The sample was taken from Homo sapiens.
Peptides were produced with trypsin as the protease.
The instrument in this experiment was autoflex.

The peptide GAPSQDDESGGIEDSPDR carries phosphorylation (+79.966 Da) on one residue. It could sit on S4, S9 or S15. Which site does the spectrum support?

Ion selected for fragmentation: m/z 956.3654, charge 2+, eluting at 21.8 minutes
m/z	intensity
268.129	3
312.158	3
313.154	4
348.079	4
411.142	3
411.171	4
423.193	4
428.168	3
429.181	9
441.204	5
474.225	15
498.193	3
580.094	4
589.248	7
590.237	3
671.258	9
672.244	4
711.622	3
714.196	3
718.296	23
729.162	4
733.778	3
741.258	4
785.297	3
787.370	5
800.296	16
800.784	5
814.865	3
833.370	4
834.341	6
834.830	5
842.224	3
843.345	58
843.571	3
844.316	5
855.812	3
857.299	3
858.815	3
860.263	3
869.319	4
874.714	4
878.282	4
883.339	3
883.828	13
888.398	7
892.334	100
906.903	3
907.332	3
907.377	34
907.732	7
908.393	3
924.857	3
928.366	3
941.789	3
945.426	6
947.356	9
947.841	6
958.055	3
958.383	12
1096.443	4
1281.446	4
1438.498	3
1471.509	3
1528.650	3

Judged by b5 at 441.204, b7 at 671.258 and b8 at 800.296, the fit is to S9 and not to S4. Judged by y4 at 474.225, y6 at 718.296 and y8 at 888.398, the fit is to S9 and not to S15. The modification is located at S9, i.e. GAPSQDDES[Phospho]GGIEDSPDR.

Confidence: 99%
Fragment annotation: 313.154 [b4] | 423.193 [b5-H2O] | 441.204 [b5] | 474.225 [y4] | 589.248 [y5] | 671.258 [b7] | 672.244 [int(PSQDDE)] | 718.296 [y6] | 800.296 [b8] | 843.345 [y16-H3PO4²⁺] | 869.319 [b9-H3PO4] | 883.339 [y16-H2O²⁺] | 883.828 [y16-NH3²⁺] | 888.398 [y8] | 892.334 [y16²⁺] | 907.377 [prec-H3PO4²⁺] | 945.426 [y9] | 947.356 [prec-H2O²⁺] | 947.841 [prec-NH3²⁺] | 1096.443 [b12-H3PO4] | 1438.498 [b14] | 1471.509 [y13]